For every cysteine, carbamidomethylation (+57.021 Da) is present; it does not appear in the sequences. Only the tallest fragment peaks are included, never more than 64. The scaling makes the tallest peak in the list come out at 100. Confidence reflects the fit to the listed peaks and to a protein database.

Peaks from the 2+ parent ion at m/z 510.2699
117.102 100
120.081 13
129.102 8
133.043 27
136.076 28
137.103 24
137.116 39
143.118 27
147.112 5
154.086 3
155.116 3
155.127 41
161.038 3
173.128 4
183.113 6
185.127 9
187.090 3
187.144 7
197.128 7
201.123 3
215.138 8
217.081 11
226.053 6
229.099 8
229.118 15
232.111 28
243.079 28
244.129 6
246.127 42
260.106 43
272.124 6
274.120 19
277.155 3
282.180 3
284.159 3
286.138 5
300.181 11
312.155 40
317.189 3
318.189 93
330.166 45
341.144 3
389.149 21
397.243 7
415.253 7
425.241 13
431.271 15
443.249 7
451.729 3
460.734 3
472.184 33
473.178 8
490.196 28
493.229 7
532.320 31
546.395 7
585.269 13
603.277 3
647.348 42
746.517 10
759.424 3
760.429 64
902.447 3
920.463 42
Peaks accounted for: 155.13 y1; 318.19 y2; 920.46 y7; 460.73 y7^2+; 490.20 b4; 603.28 b5; 137.12 y1-18; 300.18 y2-18; 902.45 y7-18; 451.73 y7-18^2+; 183.11 b2-64; 229.10 b2-18; 472.18 b4-18; 585.27 b5-18; 136.08 imm. Y
ID: VM[Oxidation]QDIVYK[Label:13C(6)15N(2)]
Probability: 0.99
Formula: C39[13C]6H74N8[15N]2O14S | Error: +0.4 ppm | Intensity explained: 31% | Cleavages seen: 5 of 7 | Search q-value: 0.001 | From protein: Polycomb group RING finger protein 1 (PCGF1, Q9BSM1) | Residues the ladder does not order: M2-D4

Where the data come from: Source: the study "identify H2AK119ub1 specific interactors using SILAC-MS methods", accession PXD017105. The sample was obtained from Homo sapiens. Recorded for this sample: strain: HEK293T; material: nuclear extract pull-down; extract: mononucleosome pull-down, in-gel digest; bait: H2AK119ub1 mononucleosome and unmodified H2A mononucleosome mixed. Protease for the digest: trypsin. Mass spectrometer: Q Exactive. Fragmentation method: HCD.